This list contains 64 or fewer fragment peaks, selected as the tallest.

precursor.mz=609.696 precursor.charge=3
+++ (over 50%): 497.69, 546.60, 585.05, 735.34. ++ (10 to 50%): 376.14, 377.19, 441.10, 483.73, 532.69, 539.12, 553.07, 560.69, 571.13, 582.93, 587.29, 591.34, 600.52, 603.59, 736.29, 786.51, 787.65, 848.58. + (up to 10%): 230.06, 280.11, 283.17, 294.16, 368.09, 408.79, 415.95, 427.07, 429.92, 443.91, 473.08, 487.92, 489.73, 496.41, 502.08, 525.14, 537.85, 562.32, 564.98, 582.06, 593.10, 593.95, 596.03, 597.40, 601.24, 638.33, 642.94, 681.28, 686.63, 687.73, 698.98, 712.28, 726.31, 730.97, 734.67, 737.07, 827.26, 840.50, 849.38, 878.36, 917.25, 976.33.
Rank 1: [TMT6plex]-K[TMT6plex]PS[Phospho]QLPVYK[TMT6plex]
Est. probability: 99%
Modified residues: a TMT 6/10/11-plex tag on the N-terminus, a TMT 6/10/11-plex tag on K1, phosphorylation on S3 and a TMT 6/10/11-plex tag on K9
Chemical formula: C74[13C]12H143N15[15N]3O22P
Calculated mass: 1826.0676 Da
Explained intensity: 46%
Source protein: Adenomatous polyposis coli protein (APC, P25054)
Position in protein: 1608-1616
Interpreted peaks: b1^2 at 294.16, y4^2 at 368.09, y1 at 376.14, b3-98^2 at 377.19, b4-98^2 at 441.10, b5-98^2 at 497.69, y2 at 539.12, b5^2 at 546.60, b1 at 587.29, b7-98^2 at 596.03, p-18^3 at 603.59, y3 at 638.33, b8^2 at 726.31, y4 at 735.34, y4 iso1 at 736.29

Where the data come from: The sample was taken from Homo sapiens. Recorded for this sample: material: liver biopsy; clinical group: chronic hepatitis C virus infection; treatment: before and after direct-acting antiviral therapy mixed in TMT plex. MS used: Orbitrap Fusion. Fragments were measured at unit resolution, so match them within 0.5 m/z.